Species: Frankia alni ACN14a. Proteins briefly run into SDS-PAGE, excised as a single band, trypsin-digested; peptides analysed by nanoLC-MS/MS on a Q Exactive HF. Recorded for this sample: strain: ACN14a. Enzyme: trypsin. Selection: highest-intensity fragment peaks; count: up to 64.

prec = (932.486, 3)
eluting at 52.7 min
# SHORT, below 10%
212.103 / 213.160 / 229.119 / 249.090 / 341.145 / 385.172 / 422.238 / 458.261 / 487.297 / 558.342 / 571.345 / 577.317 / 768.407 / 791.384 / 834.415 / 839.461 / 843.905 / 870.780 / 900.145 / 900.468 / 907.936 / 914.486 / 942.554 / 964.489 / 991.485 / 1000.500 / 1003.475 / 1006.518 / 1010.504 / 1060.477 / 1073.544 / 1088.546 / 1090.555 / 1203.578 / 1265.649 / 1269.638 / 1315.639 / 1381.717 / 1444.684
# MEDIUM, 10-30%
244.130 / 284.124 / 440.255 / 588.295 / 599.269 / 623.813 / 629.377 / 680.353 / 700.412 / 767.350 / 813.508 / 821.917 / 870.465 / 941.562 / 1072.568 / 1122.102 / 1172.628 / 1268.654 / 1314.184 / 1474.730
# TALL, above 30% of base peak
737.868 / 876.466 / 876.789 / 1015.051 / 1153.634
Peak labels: 1153.63: y12 | 1015.05: y20^2+ | 700.41: y8 | 1314.18: y26^2+ | 599.27: internal PGETVD | 941.56: y10 | 284.12: internal PGE | 1268.65: y13 | 1172.63: y23^2+ | 821.92: b16^2+ | 1072.57: y21^2+ | 629.38: y7 | 813.51: y9 | 1122.10: y22^2+ | 767.35: b8 | 577.32: y12^2+ | 1265.65: y25^2+ | 914.49: y18-NH3^2+ | 558.34: y6 | 1381.72: y14 | 229.12: internal LD | 385.17: internal PGET | 1006.52: y20-NH3^2+ | 341.15: internal PDQ | 487.30: y5
Candidate: PAPGETVDPSRVHALDPDQLAAAVAAAR, secure, 99%
Mods: none
Chemical formula: C120H195N37O40
Matched intensity: 48%
Bond coverage: 15 of 27
Order taken from the database: P1-A2, G4-E5, P9-A14, P17-D18, V24-R28